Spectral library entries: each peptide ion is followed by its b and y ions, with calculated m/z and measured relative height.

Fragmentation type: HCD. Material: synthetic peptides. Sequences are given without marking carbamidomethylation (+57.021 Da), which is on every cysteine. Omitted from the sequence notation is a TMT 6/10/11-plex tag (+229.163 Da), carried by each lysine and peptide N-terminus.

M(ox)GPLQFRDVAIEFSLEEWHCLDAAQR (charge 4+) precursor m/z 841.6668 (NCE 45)
175.119 | 440 "y1"
303.178 | 90 "y2"
374.215 | 80 "y3"
377.206 | 50 "b1"
434.227 | 60 "b2"
445.252 | 999 "y4"
485.730 | 140 "y8(2+)"
560.279 | 220 "y5"
595.813 | 60 "b8(2+)"
644.364 | 50 "b4"
645.347 | 50 "b9(2+)"
673.363 | 310 "y6"
680.866 | 220 "b10(2+)"
737.408 | 90 "b11(2+)"
772.422 | 50 "b5"
801.929 | 210 "b12(2+)"
833.393 | 789 "y7"
875.463 | 70 "b13(2+)"
918.979 | 60 "b14(2+)"
919.491 | 60 "b6"
970.452 | 380 "y8"
1040.043 | 20 "b16(2+)"
1156.532 | 110 "y9"
1285.574 | 50 "y10"
1360.724 | 10 "b10"
1414.617 | 40 "y11"
1527.701 | 10 "y12"

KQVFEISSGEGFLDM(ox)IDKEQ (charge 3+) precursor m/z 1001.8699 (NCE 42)
147.076 | 60 "y1"
294.218 | 50 "b1(2+)"
358.247 | 260 "b2(2+)"
407.781 | 310 "b3(2+)"
481.315 | 340 "b4(2+)"
545.837 | 999 "b5(2+)"
587.428 | 180 "b1"
602.379 | 260 "b6(2+)"
633.377 | 350 "y3"
645.895 | 160 "b7(2+)"
689.411 | 40 "b8(2+)"
715.487 | 140 "b2"
717.922 | 80 "b9(2+)"
748.404 | 210 "y4"
782.443 | 80 "b10(2+)"
810.953 | 100 "b11(2+)"
814.555 | 120 "b3"
861.488 | 90 "y5"
961.624 | 110 "b4"
998.543 | 20 "b14(2+)"
1090.666 | 190 "b5"
1203.750 | 50 "b6"
1290.782 | 20 "b7"
1563.878 | 10 "b10"

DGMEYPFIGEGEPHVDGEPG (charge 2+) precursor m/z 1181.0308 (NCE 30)
173.092 | 30 "y2"
345.197 | 110 "b1"
402.219 | 30 "b2"
533.259 | 70 "b3"
573.251 | 10 "y6"
662.302 | 260 "b4"
710.310 | 40 "y7"
807.363 | 310 "y8"
825.365 | 400 "b5"
894.909 | 539 "b14(2+)"
922.418 | 30 "b6"
944.443 | 260 "b15(2+)"
993.427 | 60 "y10"
1001.956 | 360 "b16(2+)"
1030.467 | 190 "b17(2+)"
1069.486 | 160 "b7"
1094.988 | 999 "b18(2+)"
1179.491 | 90 "y12"
1182.570 | 240 "b8"
1239.592 | 40 "b9"
1292.575 | 20 "y13"
1368.634 | 80 "b10"
1425.656 | 30 "b11"
1536.697 | 70 "y15"
1554.698 | 360 "b12"

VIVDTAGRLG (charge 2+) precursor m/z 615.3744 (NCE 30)
189.123 | 90 "y2"
329.239 | 470 "b1"
402.246 | 30 "y4"
442.323 | 200 "b2"
473.283 | 40 "y5"
521.316 | 500 "b8(2+)"
541.391 | 100 "b3"
574.331 | 999 "y6"
577.858 | 150 "b9(2+)"
656.418 | 919 "b4"
689.358 | 100 "y7"
757.466 | 80 "b5"
788.426 | 150 "y8"
828.503 | 60 "b6"
885.524 | 40 "b7"
901.510 | 270 "y9"

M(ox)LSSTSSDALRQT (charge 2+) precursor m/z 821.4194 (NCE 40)
120.066 | 13 "y1"
248.124 | 76 "y2"
377.206 | 164 "b1"
404.225 | 76 "y3"
439.222 | 25 "y8(2+)"
490.290 | 38 "b2"
517.309 | 51 "y4"
577.322 | 51 "b3"
588.346 | 999 "y5"
664.354 | 25 "b4"
703.373 | 76 "y6"
765.401 | 38 "b5"
790.405 | 89 "y7"
877.437 | 126 "y8"
978.485 | 101 "y9"
1054.492 | 51 "b8"
1065.517 | 177 "y10"
1125.530 | 38 "b9"
1152.549 | 139 "y11"
1265.633 | 114 "y12"